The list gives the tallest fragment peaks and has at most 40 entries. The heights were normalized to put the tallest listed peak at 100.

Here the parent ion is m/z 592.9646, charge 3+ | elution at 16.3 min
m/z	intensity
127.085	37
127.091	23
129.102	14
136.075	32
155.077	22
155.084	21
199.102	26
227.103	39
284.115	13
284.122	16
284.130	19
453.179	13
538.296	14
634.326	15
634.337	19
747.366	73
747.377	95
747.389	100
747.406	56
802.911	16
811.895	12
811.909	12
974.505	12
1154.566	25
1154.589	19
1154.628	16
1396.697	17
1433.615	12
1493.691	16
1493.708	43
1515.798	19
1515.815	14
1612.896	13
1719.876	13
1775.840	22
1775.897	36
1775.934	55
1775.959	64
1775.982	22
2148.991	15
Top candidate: GPEPELYASVCAQTRR
Confidence in the match: 90%
PTMs: none; Calculated monoisotopic mass: 1775.8625 Da; From protein: Signaling threshold-regulating transmembrane adapter 1 (SIT1, Q9Y3P8); Position in protein: 163-178; Measured neutral mass: 1775.872 Da; Stretches of unproven order: Y7-R16
Ions assigned: y13++ = 747.377 | a2+ = 127.085 | Imm-Y = 136.075 | y10+ = 1154.566 | b2+ = 155.084 | y11++ = 634.337 | y12+ = 1396.697 | b3+ = 284.122 | y14-H2O++ = 802.911 | y15+ = 1719.876 | y14++ = 811.895

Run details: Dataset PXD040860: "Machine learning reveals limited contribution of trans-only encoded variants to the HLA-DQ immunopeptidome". Sample origin: Homo sapiens. The sample: run type: fraction series; strain: IHW09013; material: HLA-homozygous B lymphoblastoid cells; medium: RPMI with 15% fetal bovine serum and sodium pyruvate; extract: HLA-DQ-bound peptides (SPVL3 antibody affinity eluate); fraction: RP-HPLC fraction 21. Data were acquired on peptides that had not been treated with a protease. Instrument of acquisition: TripleTOF 5600.